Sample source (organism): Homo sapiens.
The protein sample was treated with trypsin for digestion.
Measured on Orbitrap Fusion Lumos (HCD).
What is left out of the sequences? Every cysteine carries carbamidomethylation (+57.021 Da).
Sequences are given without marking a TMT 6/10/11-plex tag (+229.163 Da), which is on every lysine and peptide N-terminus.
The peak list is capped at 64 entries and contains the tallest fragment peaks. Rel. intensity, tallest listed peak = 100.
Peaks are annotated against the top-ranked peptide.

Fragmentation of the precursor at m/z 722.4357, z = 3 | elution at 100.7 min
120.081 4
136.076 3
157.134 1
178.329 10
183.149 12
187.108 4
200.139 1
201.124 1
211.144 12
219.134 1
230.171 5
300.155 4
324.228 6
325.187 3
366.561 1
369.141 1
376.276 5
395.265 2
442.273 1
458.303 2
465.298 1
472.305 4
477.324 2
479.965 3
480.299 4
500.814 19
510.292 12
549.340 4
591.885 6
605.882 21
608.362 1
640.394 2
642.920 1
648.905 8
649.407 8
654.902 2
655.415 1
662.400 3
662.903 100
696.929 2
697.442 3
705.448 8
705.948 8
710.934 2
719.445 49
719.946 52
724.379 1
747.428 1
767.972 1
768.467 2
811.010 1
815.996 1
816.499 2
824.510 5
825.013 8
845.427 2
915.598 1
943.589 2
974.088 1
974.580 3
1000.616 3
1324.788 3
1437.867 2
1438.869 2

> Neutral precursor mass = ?
That works out to 2164.285 Da: (m/z − 1.00728) × 3.

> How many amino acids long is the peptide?
Length: 17 residues.

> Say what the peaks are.
662.903 is b(9)²⁺ | 719.946 is b(10)²⁺ M+1 | 719.445 is b(10)²⁺ | 605.882 is b(8)²⁺ | 500.814 is b(6)²⁺ | 510.292 is int. PLLAD | 211.144 is int. PL | 183.149 is int. PL-CO | 825.013 is b(12)²⁺ M+1 | 324.228 is int. IPL | 824.510 is b(12)²⁺ | 230.171 is tag ion | 472.305 is b(5)²⁺ | 300.155 is int. LAD | 549.340 is b(7)²⁺ | 1324.788 is b(9) | 1000.616 is b(6) | 325.187 is int. PLN | 943.589 is b(5) | 710.934 is b(10)-NH3²⁺ | 768.467 is b(11)²⁺ M+1 | 816.499 is b(12)-NH3²⁺ M+1 | 395.265 is int. PLLA | 201.124 is y(2)-H2O | 767.972 is b(11)²⁺ | 219.134 is y(2) | 974.088 is b(15)²⁺ | 815.996 is b(12)-NH3²⁺ | 915.598 is a(5)

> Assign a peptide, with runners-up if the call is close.
KEGGLGPLNIPLLADVT
Certainty: secure, 99%
Alternatives: none

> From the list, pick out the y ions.
y2.

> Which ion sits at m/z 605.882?
You are looking at b(8)²⁺ at m/z 605.882, which corresponds to the first 8 residues (KEGGLGPL), charge 2+.

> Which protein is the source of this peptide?
Peroxiredoxin-2 (PRDX2, P32119), residues 92 to 108.

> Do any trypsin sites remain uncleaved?
1: after K1.